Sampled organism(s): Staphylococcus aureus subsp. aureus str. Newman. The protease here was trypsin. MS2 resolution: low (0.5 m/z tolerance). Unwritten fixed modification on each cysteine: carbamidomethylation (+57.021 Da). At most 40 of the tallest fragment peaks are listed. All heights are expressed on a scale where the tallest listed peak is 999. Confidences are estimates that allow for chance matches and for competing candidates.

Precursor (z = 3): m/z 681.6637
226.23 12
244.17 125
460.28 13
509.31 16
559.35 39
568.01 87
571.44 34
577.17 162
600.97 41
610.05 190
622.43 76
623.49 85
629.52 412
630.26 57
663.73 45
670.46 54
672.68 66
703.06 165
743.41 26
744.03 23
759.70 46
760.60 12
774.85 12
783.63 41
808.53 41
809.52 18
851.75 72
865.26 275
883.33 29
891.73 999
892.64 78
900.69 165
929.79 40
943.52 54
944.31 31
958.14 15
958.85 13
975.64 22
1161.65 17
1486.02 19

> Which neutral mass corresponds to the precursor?
With 1.00728 as the proton mass, (m/z − 1.00728) × 3 = 2041.969 Da.

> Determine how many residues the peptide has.
18 residues in total.

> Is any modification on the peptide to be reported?
Negative.

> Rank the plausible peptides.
{"QGEPNLWTGRLDSETDPK": "near certain"}

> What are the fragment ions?
- b16-H2O 2+, 891.73
- y15 2+, 865.26
- y11 2+, 610.05
- y12 2+, 703.06
- b16 2+, 900.69
- y15 3+, 577.17
- y2, 244.17
- b6-NH3, 622.43
- y13 2+, 759.70
- y11-H2O 2+, 600.97
- y16 2+, 929.79
- y10 2+, 559.35
- y4, 460.28

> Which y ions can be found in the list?
y2, y4, y10, y11, y12, y13, y15 and y16.

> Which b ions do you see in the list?
b16.

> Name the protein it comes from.
Formimidoylglutamase (hutG, A6QJH5), residues 4 to 21.